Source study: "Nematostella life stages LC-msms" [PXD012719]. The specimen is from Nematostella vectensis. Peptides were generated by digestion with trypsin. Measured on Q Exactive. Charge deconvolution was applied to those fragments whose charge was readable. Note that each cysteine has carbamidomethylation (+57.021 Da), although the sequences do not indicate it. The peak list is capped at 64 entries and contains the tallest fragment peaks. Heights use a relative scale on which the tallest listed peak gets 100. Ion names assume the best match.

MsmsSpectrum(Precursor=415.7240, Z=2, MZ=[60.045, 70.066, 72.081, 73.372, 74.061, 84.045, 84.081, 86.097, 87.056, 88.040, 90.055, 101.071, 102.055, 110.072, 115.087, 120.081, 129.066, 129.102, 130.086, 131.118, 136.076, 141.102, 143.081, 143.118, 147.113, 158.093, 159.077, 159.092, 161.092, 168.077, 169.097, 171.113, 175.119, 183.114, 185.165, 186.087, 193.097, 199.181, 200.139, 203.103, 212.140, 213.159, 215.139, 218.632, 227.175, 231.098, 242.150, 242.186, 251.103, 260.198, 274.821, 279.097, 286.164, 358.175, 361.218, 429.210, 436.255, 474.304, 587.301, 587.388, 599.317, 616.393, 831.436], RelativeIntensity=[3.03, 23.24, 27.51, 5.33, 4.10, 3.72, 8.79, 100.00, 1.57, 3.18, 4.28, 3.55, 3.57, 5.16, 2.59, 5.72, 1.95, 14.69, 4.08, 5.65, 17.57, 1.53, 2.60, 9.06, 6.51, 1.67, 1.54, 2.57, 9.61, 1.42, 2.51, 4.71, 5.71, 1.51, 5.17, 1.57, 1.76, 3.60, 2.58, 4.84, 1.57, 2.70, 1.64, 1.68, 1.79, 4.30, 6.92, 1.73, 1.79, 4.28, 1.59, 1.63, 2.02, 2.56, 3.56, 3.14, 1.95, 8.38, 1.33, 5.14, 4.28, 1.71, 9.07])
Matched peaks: y1 (90.055), y2 (161.092), b2 (171.113), b3 (242.150), b5 (436.255), b6 (599.317), y2-H2O (143.081), a2 (143.118), internal PPY (358.175), immonium P (70.066), immonium V (72.081), immonium Y (136.076)
Leading candidate: VAAPPYAAA
Match confidence: 80%
Alternative assignments: other (confidence 20%)